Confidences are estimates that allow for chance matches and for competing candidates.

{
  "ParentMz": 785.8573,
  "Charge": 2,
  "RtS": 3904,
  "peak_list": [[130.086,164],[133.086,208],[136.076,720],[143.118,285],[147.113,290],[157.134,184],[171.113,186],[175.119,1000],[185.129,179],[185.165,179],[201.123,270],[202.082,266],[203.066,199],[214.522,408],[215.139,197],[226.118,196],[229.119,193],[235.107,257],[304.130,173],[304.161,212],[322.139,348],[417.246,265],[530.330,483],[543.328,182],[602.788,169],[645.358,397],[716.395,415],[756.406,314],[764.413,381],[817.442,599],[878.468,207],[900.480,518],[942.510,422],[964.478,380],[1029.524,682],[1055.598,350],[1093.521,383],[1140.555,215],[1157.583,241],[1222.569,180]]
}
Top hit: SNFQ(deam)EM(ox)TADLLER
Confidence: moderate, 75%
Close rivals: SN(deam)FQEM(ox)TADLLER [very weak, 20%]
Matched peaks (top candidate): 175.119 (y1); 202.082 (b2); 304.161 (y2); 417.246 (y3); 530.330 (y4); 645.358 (y5); 716.395 (y6); 817.442 (y7); 900.480 (y8-CH4SO); 964.478 (y8); 1029.524 (y9-CH4SO); 1093.521 (y9); 1222.569 (y10)

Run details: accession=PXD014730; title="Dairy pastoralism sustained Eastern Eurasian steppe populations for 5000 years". The sample: organism: Homo sapiens (ancient); material: dental calculus; extract: demineralized, SP3 protein extraction. The protease here was trypsin. Mass spectrometer used: Q Exactive.